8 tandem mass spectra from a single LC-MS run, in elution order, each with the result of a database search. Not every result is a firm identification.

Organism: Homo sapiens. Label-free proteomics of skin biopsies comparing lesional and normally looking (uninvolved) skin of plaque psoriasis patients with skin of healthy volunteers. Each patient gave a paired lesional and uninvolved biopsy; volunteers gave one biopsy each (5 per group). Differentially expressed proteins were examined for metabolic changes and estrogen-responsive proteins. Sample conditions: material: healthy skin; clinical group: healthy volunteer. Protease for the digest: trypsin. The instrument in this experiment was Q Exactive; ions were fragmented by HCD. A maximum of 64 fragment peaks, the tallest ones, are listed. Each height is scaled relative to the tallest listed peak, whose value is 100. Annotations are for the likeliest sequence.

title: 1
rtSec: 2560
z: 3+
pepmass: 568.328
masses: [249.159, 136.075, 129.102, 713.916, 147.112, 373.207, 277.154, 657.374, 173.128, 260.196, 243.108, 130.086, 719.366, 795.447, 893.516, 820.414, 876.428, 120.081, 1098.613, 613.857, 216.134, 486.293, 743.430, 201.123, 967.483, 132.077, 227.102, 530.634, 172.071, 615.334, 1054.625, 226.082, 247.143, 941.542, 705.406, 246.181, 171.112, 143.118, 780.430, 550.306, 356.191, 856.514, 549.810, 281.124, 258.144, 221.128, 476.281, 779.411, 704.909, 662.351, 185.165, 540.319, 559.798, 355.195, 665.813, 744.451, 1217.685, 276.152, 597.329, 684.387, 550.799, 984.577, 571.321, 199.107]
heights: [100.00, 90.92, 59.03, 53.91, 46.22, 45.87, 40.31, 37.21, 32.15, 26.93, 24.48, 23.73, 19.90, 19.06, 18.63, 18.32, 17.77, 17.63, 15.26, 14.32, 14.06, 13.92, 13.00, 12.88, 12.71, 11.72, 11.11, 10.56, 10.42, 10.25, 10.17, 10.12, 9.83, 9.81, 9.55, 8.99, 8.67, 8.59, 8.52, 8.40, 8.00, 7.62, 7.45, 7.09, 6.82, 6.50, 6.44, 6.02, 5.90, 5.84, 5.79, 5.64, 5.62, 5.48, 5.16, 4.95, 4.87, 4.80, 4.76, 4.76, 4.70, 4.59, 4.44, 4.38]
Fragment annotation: 129.102: y1-H2O, 130.086: y1-NH3, 136.075: immonium Y, 147.112: y1, 173.128: internal LS-CO, 199.107: internal PE-CO, 201.123: internal LS, 216.134: internal SK, 227.102: internal PE, 243.108: internal NQ, 249.159: a2, 258.144: y2-H2O, 276.152: y2, 277.154: b2, 355.195: y3-H2O, 356.191: internal NQL, 373.207: y3, 476.281: y12^3+, 486.293: y4, 530.634: y13^3+, 549.810: y9^2+, 597.329: y5-H2O, 613.857: y10^2+, 615.334: y5, 657.374: y11^2+, 704.909: y12-H2O^2+, 705.406: b12-H2O^2+, 713.916: y12^2+, 743.430: y6, 795.447: y13^2+, 856.514: y7, 984.577: y8, 1098.613: y9, 1217.685: b10
Potential peptides: {"LYLSKNQLKELPEK": "99%"}
Modifications: none; Protein match: Decorin (DCN, P07585)

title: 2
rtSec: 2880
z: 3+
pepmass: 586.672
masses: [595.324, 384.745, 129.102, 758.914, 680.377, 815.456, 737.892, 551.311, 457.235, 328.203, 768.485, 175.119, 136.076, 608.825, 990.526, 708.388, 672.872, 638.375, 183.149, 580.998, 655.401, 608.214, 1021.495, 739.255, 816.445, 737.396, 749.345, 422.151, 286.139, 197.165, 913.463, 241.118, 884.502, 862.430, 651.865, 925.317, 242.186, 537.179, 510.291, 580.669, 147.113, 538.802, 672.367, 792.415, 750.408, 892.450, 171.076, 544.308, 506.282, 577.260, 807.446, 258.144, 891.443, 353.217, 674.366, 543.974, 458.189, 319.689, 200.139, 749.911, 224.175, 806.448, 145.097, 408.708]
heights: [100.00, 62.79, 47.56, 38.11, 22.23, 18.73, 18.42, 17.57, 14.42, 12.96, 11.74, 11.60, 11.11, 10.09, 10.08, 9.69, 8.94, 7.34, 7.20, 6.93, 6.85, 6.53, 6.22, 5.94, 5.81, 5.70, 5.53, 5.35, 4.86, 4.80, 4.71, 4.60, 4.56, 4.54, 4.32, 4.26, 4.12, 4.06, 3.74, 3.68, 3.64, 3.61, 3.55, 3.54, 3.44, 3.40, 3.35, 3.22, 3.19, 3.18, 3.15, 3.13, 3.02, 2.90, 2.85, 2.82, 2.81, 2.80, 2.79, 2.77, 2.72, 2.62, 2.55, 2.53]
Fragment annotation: none
Potential peptides: no reliable match

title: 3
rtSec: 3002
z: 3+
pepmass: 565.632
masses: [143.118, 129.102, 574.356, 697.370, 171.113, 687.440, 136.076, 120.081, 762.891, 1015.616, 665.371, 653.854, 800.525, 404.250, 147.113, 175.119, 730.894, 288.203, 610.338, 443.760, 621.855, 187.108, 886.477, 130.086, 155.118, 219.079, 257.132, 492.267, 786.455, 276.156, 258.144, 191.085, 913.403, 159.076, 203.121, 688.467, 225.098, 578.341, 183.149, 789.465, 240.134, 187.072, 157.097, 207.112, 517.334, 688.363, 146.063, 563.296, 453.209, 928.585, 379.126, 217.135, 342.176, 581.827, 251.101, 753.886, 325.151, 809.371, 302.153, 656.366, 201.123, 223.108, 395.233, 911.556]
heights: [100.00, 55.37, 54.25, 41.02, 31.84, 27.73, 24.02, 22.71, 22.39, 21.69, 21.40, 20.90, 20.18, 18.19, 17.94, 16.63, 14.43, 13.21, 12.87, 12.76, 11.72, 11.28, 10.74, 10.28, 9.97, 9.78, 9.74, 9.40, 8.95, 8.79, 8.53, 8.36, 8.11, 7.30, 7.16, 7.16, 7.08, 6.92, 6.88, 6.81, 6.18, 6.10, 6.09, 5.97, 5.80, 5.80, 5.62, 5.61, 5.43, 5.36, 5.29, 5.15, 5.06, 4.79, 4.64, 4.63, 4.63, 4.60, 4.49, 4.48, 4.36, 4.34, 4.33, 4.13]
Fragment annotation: 129.102: y1-H2O, 130.086: y1-NH3, 143.118: a2, 147.113: y1, 171.113: b2, 191.085: internal MS-CO, 219.079: internal MS, 258.144: y2-H2O, 276.156: y2, 302.153: b3, 379.126: internal SSGM[+15.9949], 404.250: y3, 517.334: y4, 574.356: y5, 578.341: y11-CH4SO^2+, 581.827: y10^2+, 610.338: y11^2+, 621.855: y12-CH4SO^2+, 653.854: y12^2+, 665.371: y13-CH4SO^2+, 687.440: y6, 688.363: y13-H2O^2+, 697.370: y13^2+, 730.894: y14-CH4SO^2+, 753.886: y14-H2O^2+, 762.891: y14^2+, 800.525: y7, 911.556: y8-NH3, 928.585: y8, 1015.616: y9
Potential peptides: {"GLMSSGM[+15.9949]SQLIGLKEK": "99%"}
Modifications: oxidation on M7; Protein match: Plakophilin-1 (PKP1, Q13835)

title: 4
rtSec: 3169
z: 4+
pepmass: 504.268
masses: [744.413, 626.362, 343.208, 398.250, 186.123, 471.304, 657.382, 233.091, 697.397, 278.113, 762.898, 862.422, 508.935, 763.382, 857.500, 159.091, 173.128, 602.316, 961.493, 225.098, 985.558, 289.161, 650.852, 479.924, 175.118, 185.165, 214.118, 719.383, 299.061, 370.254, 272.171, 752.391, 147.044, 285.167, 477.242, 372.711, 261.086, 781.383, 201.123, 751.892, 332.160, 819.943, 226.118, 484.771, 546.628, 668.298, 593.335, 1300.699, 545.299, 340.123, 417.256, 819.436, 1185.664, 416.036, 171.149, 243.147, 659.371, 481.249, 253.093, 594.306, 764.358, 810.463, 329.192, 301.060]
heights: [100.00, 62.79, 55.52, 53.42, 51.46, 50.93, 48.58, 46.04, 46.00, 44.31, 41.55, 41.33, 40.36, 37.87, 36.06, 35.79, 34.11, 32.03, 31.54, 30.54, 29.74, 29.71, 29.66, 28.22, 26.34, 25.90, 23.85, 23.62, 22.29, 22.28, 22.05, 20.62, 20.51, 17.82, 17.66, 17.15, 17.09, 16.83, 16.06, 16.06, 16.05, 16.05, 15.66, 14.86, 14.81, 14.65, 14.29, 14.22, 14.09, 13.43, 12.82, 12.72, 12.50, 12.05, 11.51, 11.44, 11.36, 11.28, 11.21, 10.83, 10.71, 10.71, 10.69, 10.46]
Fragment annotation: 159.091: immonium W, 173.128: internal IS-CO, 175.118: y1, 186.123: internal NV-CO, 201.123: internal IS, 214.118: internal NV, 225.098: internal SH, 253.093: internal HD, 261.086: b2-NH3, 272.171: y2, 278.113: b2, 329.192: y5^2+, 340.123: internal SHD, 343.208: y3, 372.711: y6^2+, 471.304: y4, 479.924: y12^3+, 484.771: y8-NH3^2+, 508.935: y13^3+, 546.628: y14^3+, 593.335: y10^2+, 650.852: y11^2+, 657.382: y5, 719.383: y12^2+, 744.413: y6, 762.898: y13^2+, 819.436: y14^2+, 819.943: y14^2+ iso1, 857.500: y7, 985.558: y8, 1185.664: y10, 1300.699: y11
Potential peptides: {"YNVISHDSIQISWKAPR": "99%"}
Modifications: none; Protein match: Collagen alpha-1(XIV) chain (COL14A1, Q05707)

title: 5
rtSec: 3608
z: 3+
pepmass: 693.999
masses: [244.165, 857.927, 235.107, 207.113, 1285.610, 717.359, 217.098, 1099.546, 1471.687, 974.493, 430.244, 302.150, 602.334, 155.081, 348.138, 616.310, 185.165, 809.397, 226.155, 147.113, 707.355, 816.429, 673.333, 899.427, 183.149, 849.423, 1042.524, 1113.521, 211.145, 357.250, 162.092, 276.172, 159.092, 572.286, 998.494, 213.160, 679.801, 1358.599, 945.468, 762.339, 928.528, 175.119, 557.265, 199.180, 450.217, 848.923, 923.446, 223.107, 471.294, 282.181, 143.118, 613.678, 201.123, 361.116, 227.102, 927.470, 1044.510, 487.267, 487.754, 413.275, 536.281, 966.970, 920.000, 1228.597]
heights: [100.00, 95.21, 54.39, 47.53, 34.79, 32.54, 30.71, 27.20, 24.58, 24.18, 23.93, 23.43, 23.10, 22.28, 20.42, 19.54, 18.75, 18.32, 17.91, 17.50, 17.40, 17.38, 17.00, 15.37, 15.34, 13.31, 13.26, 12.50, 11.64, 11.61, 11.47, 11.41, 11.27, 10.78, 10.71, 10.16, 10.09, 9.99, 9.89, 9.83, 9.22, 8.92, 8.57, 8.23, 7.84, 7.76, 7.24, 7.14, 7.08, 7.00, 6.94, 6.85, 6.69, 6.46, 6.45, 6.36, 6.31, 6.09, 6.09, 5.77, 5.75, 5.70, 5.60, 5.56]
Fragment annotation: 147.113: y1, 155.081: internal PG, 183.149: internal LP-CO, 207.113: a2, 211.145: internal LP, 217.098: b2-H2O, 226.155: y2-H2O, 227.102: internal PE, 235.107: b2, 244.165: y2, 276.172: internal FK, 302.150: internal PGF, 348.138: b3-H2O, 357.250: y3, 361.116: internal DMN, 430.244: internal PGFK, 471.294: y4, 487.267: internal PGFKG, 572.286: y16^3+, 602.334: y5, 616.310: internal PGFKGE, 707.355: y13^2+, 717.359: y6, 809.397: y15^2+, 816.429: y7, 848.923: y16-H2O^2+, 849.423: y16-H2O^2+ iso1, 857.927: y16^2+, 923.446: y17^2+, 945.468: y8, 966.970: y18^2+, 1042.524: y9, 1099.546: y10, 1228.597: y11, 1285.610: y12
Potential peptides: {"FSMPGFKGEGPEVDMNLPK": "99%"}
Modifications: none; Protein match: Neuroblast differentiation-associated protein AHNAK (AHNAK, Q09666)

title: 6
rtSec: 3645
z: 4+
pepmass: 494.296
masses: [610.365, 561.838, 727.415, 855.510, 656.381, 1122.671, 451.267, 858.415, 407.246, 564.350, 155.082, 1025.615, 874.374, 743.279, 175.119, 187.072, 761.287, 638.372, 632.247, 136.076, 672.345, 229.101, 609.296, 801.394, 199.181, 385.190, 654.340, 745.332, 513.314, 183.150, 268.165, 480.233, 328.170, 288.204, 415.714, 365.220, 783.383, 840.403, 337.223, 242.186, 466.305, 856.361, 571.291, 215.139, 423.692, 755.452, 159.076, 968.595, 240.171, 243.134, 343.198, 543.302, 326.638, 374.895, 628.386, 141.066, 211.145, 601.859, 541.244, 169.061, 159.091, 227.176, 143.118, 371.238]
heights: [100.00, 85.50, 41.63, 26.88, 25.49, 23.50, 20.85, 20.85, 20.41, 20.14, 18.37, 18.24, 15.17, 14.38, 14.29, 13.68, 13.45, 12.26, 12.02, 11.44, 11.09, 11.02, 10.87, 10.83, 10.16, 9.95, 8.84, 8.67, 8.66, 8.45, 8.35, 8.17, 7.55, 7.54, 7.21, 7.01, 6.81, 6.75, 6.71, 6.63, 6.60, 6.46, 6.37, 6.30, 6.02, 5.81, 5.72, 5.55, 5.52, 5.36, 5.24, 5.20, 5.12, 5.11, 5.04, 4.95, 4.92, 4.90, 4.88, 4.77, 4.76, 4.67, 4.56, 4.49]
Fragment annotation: 136.076: immonium Y, 155.082: internal PG, 175.119: y1, 229.101: internal PM, 242.186: b2, 268.165: internal PGI, 288.204: y2, 328.170: internal VPM, 365.220: internal PPGI, 374.895: y9^3+, 407.246: y10^3+, 451.267: y3, 513.314: y8^2+, 561.838: y9^2+, 564.350: y4, 610.365: y10^2+, 628.386: a6, 638.372: b6-H2O, 656.381: b6, 727.415: y5, 755.452: b7, 855.510: y6, 968.595: y7, 1025.615: y8, 1122.671: y9
Potential peptides: {"LKSVPMVPPGIKYLYLR": "99%"}
Modifications: none; Protein match: Lumican (LUM, P51884)

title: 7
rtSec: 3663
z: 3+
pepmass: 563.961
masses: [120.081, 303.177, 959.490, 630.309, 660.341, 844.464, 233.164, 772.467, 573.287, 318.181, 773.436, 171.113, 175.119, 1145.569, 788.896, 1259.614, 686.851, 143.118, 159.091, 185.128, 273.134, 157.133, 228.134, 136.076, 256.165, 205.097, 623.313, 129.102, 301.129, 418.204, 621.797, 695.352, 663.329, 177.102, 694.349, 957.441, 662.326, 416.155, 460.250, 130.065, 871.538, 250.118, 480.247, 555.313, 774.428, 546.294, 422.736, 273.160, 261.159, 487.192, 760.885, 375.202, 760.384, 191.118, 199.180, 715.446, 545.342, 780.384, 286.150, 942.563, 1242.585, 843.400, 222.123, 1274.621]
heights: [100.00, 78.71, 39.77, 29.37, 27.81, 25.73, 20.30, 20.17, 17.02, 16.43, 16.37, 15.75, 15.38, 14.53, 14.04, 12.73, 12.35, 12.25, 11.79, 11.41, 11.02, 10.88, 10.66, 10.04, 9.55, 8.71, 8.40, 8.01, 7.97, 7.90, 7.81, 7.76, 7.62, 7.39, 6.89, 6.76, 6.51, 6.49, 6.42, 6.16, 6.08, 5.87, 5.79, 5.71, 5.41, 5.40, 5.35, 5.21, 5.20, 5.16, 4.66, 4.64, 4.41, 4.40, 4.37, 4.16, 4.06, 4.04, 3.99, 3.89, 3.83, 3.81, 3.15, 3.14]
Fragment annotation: 120.081: immonium F, 143.118: a2, 159.091: immonium W, 171.113: b2, 175.119: y1, 177.102: internal GF-CO, 205.097: internal GF, 228.134: internal IN, 233.164: internal FI-CO, 261.159: internal FI, 273.134: internal NW-CO, 286.150: y2-NH3, 301.129: internal NW, 303.177: y2, 318.181: b3, 375.202: internal FIN, 416.155: internal NWD, 418.204: y3, 422.736: y7^2+, 480.247: y8^2+, 487.192: internal NWDA, 546.294: y4, 573.287: y9^2+, 621.797: y10-NH3^2+, 630.309: y10^2+, 660.341: y5, 686.851: y11^2+, 694.349: b12^2+, 760.384: y12^2+, 760.885: y12^2+ iso1, 780.384: y13-NH3^2+, 788.896: y13^2+, 844.464: y7, 959.490: y8, 1145.569: y9, 1242.585: y10-NH3, 1259.614: y10
Potential peptides: {"LGFINWDAINKDQR": "99%"}
Modifications: none
Another precursor seems to contribute: ALAVGGLGSIIR, 2+, precursor 563.85. Ions: 185.128: b2, 256.165: b3, 545.342: y5, 715.446: y7, 772.467: y8, 871.538: y9

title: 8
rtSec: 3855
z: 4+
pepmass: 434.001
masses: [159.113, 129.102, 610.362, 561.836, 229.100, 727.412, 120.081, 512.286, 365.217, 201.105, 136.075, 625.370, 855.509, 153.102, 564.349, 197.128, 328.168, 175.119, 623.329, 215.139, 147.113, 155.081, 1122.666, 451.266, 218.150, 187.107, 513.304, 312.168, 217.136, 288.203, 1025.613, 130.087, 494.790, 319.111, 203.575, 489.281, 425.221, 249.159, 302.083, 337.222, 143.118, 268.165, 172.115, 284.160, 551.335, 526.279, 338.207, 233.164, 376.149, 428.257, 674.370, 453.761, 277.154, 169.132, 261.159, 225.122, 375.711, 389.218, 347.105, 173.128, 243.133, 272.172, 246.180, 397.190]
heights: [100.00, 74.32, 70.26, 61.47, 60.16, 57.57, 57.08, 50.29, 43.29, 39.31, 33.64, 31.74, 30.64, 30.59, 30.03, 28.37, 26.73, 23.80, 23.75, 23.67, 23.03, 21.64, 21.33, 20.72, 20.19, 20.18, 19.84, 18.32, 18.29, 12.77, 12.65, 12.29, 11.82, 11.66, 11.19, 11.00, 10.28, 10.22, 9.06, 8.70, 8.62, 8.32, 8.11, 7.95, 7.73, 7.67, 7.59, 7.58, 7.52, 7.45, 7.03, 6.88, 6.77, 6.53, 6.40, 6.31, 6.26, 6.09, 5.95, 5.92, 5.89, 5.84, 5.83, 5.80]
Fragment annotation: 136.075: immonium Y, 155.081: internal PG, 159.113: a2, 169.132: internal VP-CO, 175.119: y1, 187.107: b2, 197.128: internal VP, 201.105: internal PM-CO, 229.100: internal PM, 249.159: internal YL-CO, 268.165: internal PGI, 277.154: internal YL, 284.160: b3, 288.203: y2, 328.168: internal VPM, 365.217: internal PPGI, 397.190: b4-H2O, 425.221: internal PMVP, 428.257: y6^2+, 451.266: y3, 494.790: b10-H2O^2+, 561.836: y9^2+, 564.349: y4, 610.362: y10^2+, 727.412: y5, 855.509: y6, 1025.613: y8, 1122.666: y9
Potential peptides: {"SVPMVPPGIKYLYLR": "99%"}
Modifications: none; Protein match: Lumican (LUM, P51884)